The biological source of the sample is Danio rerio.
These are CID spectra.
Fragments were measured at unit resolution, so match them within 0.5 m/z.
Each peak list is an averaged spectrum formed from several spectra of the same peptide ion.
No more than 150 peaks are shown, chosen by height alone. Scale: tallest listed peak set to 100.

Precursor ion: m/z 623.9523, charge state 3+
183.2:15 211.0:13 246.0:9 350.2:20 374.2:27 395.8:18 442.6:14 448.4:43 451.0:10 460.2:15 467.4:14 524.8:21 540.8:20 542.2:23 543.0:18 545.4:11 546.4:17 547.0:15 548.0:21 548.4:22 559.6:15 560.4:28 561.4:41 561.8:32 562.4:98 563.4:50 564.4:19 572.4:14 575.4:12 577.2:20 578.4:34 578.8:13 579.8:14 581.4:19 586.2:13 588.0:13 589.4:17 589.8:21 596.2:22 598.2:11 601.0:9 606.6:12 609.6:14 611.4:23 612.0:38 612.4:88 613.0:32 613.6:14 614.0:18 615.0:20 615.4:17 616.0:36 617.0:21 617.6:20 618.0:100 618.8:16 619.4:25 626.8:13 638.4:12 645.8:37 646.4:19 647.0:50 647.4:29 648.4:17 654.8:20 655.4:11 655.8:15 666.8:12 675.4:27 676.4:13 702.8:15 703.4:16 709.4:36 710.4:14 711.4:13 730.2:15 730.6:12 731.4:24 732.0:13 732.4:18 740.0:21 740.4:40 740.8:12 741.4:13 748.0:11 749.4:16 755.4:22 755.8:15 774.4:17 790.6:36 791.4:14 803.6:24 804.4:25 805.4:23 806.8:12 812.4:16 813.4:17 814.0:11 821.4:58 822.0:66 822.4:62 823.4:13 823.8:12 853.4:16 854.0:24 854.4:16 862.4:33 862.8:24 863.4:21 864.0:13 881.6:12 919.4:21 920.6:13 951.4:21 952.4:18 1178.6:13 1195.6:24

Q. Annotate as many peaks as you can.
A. 448.4 (y4), 562.4 (y5), 675.4 (y6), 790.6 (y7), 919.4 (y8), 524.8 (y9(2+)), 581.4 (y10(2+)), 647.0 (y11(2+)), 740.0 (y13(2+)), 821.4 (y14(2+)), 578.4 (b5), 709.4 (b6), 822.4 (b7), 951.4 (b8), 540.8 (b9(2+)), 1195.6 (b10), 755.4 (b13(2+)), 862.4 (b15(2+)), 645.8 (b11-H2O(2+)), 618.0 (parent-H2O(3+)), 676.4 (y6+i), 710.4 (b6+i), 791.4 (y7+i), 823.4 (b7+i), 920.6 (y8+i)

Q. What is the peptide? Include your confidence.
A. EVYGEMLEEDINSDVK 0.99

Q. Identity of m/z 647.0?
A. m/z 647.0 is y11(2+): the last 11 residues (MLEEDINSDVK), charge 2+.